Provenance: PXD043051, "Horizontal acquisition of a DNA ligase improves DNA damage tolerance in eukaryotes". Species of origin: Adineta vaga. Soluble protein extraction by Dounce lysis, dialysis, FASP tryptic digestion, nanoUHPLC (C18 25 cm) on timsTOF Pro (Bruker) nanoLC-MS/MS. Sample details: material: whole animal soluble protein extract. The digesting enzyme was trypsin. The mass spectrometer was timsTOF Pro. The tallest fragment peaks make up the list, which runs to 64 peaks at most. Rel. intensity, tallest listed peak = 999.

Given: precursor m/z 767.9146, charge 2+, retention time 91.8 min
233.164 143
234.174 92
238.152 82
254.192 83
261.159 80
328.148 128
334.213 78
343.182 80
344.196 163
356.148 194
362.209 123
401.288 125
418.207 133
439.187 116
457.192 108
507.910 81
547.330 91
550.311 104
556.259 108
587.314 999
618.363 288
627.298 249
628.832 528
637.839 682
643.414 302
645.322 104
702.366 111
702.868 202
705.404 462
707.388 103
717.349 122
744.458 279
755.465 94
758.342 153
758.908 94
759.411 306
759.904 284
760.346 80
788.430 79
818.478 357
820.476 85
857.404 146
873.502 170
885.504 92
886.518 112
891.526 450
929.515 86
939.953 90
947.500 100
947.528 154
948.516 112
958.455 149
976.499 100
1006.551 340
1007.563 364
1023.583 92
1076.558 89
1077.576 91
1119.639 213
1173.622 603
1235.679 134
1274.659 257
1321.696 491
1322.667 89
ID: LFTPEEISAMVLGK
Assignment confidence: possible, 50%
Could also be: IFTPEEISAMVLGK, possible, 50%
Mass alone cannot separate the I and L versions.
Observed mass: 1533.815 Da
Ions assigned (top candidate):
547.33 → y5
618.36 → y6
705.40 → y7
818.48 → y8
947.53 → y9
1076.56 → y10
1173.62 → y11
587.31 → y11(2+)
1274.66 → y12
637.84 → y12(2+)
261.16 → b2
362.21 → b3
717.35 → b6
929.52 → y9-H2O
628.83 → y12-H2O(2+)
702.37 → y13-H2O(2+)
702.87 → y13-NH3(2+)
344.20 → b3-H2O
233.16 → a2
334.21 → a3
758.91 → precursor-H2O(2+)
759.41 → precursor-NH3(2+)
356.15 → int PEE
457.19 → int TPEE
627.30 → int PEEISA
Probable second peptide in the scan: TISDLDFTEILLR, charge 2, m/z 768.42; its peaks: y3 401.29, y5 643.41, y9 1119.64, y11 1321.70